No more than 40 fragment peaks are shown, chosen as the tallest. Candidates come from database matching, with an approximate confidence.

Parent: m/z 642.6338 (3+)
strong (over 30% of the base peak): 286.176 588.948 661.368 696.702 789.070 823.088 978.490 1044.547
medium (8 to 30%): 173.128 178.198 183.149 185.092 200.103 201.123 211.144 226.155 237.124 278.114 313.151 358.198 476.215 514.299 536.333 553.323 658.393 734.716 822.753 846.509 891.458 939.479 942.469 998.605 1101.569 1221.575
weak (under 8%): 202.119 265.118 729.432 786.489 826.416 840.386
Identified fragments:
y(5)+	661.368
y(8)+	978.490
y(7)+	891.458
b(3)+	313.151
b(2)+	185.092
y(4)+	514.299
y(3)+	358.198
y(10)+	1221.575
b(4)+	476.215
Peptide matches: {"[+42.0106]-AAQYTQDQSTEFRPEL": 0.99}
Modified residues: acetylation on the N-terminus | Molecular formula: C83H124N22O31 | Share of listed intensity explained: 21% | Bonds covered: 9 of 15 | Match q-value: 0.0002 | Protein: Dehydrin (LOC112282923, A9U2L3) | Location: 2-17 | Organism: Physcomitrium patens | Measured neutral mass: 1924.880 Da

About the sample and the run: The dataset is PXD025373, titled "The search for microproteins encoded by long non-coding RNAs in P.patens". Sample source (organism): Physcomitrium patens. Conditions of this sample: material: gametophore; extract: endogenous peptides. Digestion: none; peptides measured without protease treatment. The mass spectrometer used was Q Exactive HF, with HCD as the fragmentation method.